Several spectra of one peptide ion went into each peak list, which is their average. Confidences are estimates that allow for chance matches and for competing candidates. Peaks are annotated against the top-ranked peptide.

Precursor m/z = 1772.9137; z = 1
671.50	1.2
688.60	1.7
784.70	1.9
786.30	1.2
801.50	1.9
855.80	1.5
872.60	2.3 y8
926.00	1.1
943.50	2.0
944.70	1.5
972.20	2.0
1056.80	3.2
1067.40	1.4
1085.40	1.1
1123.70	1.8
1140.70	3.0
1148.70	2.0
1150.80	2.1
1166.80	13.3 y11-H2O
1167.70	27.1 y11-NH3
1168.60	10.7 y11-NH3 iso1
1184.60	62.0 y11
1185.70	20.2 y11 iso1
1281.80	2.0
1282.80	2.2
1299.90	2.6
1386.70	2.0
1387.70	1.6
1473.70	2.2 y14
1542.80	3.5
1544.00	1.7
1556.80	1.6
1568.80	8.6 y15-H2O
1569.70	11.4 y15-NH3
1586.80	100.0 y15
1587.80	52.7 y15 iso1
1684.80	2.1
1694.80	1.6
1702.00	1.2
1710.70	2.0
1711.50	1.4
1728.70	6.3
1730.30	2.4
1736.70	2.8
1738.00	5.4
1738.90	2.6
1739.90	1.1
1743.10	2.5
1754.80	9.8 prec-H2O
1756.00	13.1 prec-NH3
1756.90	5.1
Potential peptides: {"ADISSDQIAAIGITNQR": 0.99}
Modifications: none; Elemental formula: C73H125N23O28; Bond coverage: 4 of 16; Protein: Glycerol kinase (glpK, P0A6F3); Protein positions: 68-84; Protein's organism: Escherichia coli; Residues whose order the peaks leave open: A1-D2, S4-D6, Q7-A9, A10-R17

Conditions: The sample originates from Escherichia coli. The technique used to fragment the peptides was CID. Fragments were measured at unit resolution, so match them within 0.5 m/z.